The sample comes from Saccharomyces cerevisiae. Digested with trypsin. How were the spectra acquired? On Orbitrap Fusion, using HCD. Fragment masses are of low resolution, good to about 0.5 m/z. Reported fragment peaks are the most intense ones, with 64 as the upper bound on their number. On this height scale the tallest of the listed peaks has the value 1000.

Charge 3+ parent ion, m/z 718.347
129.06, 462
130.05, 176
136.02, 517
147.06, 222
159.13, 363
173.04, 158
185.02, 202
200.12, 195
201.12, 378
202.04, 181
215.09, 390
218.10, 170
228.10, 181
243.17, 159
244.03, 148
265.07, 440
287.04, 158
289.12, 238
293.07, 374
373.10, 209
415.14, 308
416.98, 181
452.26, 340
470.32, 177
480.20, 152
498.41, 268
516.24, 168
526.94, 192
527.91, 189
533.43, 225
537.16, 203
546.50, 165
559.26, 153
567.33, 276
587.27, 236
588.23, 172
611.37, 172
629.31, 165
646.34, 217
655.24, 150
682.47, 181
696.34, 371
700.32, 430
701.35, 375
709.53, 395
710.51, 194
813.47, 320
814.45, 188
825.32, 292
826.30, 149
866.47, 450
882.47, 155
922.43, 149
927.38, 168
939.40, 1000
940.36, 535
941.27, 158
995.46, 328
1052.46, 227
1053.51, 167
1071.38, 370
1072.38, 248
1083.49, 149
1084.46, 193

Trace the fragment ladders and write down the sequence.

Precursor: m/z 718.347; charge: 3+; neutral mass: 2152.019 Da.

From a start of water plus a proton (19.018), the y ions read from the C-terminal end:
y1 147.06: +128.04 = K/Q
y2 218.10: +71.04 = A
y3 289.12: +71.02 = A
y4 452.26: +163.14 = Y
y5 567.33: +115.07 = D
y6 696.34: +129.01 = E
y7 825.32: +128.98 = E
y8 939.40: +114.08 = N
y9 1052.46: +113.06 = L/I
From the last y ion to the intact peptide (MH+): 1100.57 = a gap, not read here

From the N-terminus, the b series, with one proton (1.007) as its origin:
b2 200.12: +199.11 = possibly A + K/Q
b? 587.27: +387.15 = a gap, not read here
b? 700.32: +113.05 = L/I
b? 813.47: +113.15 = L/I
b? 927.38: +113.91 = N

Given the precursor mass, the b ion at 927.38 and the y ion at 1052.46 break bonds that are 174.19 apart: maybe S + S

So far the sequence reads <199.11><387.15>LLN<174.19>LNEEDYAA(K/Q), with masses in place of the unread parts. L is written for L/I.

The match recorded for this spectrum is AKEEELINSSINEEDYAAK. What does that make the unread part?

199.11 = AK (calculated 199.132)
387.15 = EEE (calculated 387.128)
174.19 = SS (calculated 174.064)
The whole peptide comes to 2152.017 Da, against 2152.019 measured.

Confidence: 99%
Matched peaks: 129.06 is y1-H2O | 136.02 is imm(Y) | 147.06 is y1 | 200.12 is b2 | 201.12 is y2-NH3 | 218.10 is y2 | 289.12 is y3 | 452.26 is y4 | 470.32 is y8++ | 526.94 is y9++ | 559.26 is a5 | 567.33 is y5 | 587.27 is b5 | 696.34 is y6 | 700.32 is b6 | 813.47 is b7 | 814.45 is b7 isotope | 825.32 is y7 | 826.30 is y7 isotope | 922.43 is y8-NH3 | 927.38 is b8 | 939.40 is y8 | 940.36 is y8 isotope | 1052.46 is y9 | 1053.51 is y9 isotope